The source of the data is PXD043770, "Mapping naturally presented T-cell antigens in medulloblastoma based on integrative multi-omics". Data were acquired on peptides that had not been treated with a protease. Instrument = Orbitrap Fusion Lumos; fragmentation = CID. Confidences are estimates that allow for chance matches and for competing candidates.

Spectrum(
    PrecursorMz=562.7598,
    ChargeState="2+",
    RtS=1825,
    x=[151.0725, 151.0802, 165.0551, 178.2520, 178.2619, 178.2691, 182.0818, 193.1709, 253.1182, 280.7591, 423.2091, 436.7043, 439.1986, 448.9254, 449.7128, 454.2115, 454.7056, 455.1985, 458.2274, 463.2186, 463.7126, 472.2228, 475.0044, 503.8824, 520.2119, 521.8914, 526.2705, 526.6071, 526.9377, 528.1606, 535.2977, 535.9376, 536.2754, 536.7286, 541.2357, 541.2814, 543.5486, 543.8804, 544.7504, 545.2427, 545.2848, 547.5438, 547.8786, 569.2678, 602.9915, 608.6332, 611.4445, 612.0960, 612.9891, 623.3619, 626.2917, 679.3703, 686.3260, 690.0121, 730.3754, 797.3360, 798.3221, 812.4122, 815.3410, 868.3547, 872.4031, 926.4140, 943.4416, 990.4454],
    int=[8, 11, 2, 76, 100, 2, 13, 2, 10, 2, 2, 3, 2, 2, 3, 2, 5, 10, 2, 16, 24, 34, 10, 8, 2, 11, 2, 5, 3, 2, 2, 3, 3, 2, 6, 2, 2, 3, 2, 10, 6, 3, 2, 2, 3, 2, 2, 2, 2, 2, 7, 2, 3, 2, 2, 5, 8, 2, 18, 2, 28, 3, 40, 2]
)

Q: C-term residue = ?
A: Y, that is, tyrosine.

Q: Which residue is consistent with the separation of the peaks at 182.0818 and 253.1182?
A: Between the peaks lies a gap of 71.0364, matching alanine (A), for which the residue mass is 71.0371.

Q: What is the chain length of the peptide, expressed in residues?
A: A total of 10 residues.

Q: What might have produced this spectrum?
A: KQGSGNNWAY - 0.99

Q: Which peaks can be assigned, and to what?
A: 943.44 b9, 472.22 b9++, 872.40 b8, 463.71 b9-NH3++, 463.22 b9-H2O++, 182.08 y1, 253.12 y2, 926.41 b9-NH3, 436.70 b8++, 686.33 b7, 868.35 y8, 439.20 y3

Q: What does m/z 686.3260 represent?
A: The m/z 686.3260 peak is b7, meaning the first 7 residues (KQGSGNN), charge 1+.